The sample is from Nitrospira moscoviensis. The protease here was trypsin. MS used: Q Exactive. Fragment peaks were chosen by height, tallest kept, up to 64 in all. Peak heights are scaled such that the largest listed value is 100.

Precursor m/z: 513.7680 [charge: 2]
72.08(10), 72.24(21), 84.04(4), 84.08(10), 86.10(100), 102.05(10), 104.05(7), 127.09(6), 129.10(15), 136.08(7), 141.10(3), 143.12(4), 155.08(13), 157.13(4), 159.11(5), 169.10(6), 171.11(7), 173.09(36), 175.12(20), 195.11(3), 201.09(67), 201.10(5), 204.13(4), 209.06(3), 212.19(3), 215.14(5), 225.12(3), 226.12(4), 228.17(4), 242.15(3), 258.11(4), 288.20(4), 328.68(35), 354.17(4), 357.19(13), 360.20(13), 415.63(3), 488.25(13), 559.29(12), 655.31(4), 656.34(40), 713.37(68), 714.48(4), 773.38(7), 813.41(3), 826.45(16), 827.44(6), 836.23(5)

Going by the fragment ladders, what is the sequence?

The precursor's neutral mass is 1025.521 Da, given m/z 513.7680 and charge 2+.

The y ladder begins at 19.018 (water plus a proton) and is read from the C-terminus:
y1 175.12: +156.10 = R
y3 360.20: +185.08 = perhaps A + N, or G + Q (order unknown)
y4 488.25: +128.05 = Q
y5 559.29: +71.04 = A
y6 656.34: +97.05 = P
y7 713.37: +57.03 = G
y8 826.45: +113.08 = L/I
The last y ion falls 200.08 short of MH+, which corresponds to perhaps A + E, or C + P (order unknown)

That gives <200.08>LGPAQ<185.08>R; these steps do not settle the rest. L = Leu or Ile.

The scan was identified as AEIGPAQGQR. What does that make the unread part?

200.08: AE, 200.080 by calculation
185.08: GQ, 185.080 by calculation
The whole peptide comes to 1025.525 Da, against 1025.521 measured.

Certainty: secure, 99%
Identified fragments: 84.04: imm E-H2O, 86.10: imm L/I, 102.05: imm E, 127.09: int(GP-CO), 141.10: int(PA-CO), 143.12: int(IG-CO), 155.08: int(GP), 169.10: int(PA), 171.11: int(IG), 173.09: a2, 175.12: y1, 201.09: b2, 226.12: int(GPA), 328.68: y6++, 357.19: y7++, 360.20: y3, 488.25: y4, 559.29: y5, 656.34: y6, 713.37: y7, 826.45: y8